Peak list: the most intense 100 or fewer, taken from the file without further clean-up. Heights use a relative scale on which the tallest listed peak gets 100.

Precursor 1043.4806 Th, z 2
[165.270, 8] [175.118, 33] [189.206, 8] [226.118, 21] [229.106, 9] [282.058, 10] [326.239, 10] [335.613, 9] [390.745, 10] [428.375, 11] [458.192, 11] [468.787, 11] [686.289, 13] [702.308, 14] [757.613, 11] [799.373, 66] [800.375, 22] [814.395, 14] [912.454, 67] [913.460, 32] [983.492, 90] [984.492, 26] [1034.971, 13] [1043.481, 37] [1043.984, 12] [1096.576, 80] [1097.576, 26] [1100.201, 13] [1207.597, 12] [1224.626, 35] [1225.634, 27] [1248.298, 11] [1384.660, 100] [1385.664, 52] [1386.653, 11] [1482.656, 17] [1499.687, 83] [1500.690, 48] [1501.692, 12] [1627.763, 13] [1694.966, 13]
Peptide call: ASEGNKDC[Carbamidomethyl]QLALLM[Dioxidation]NAYR (confidence 80%)
Measured neutral mass: 2084.947 Da
Fragment matches: y1 (175.118); y5 (686.289); b7 (702.308); y6 (799.373); y6+i (800.375); y13²⁺ (814.395); y7 (912.454); y7+i (913.460); y8 (983.492); y8+i (984.492); prec-NH3²⁺ (1034.971); prec²⁺ (1043.481); prec²⁺+i (1043.984); y9 (1096.576); y9+i (1097.576); y10-NH3 (1207.597); y10 (1224.626); y10+i (1225.634); y11 (1384.660); y11+i (1385.664); y12-NH3 (1482.656); y12 (1499.687); y12+i (1500.690); y12+2i (1501.692)

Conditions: Taxonomy: Flavobacterium johnsoniae UW101. Enzyme: trypsin. Analysis was carried out on Orbitrap Fusion Lumos.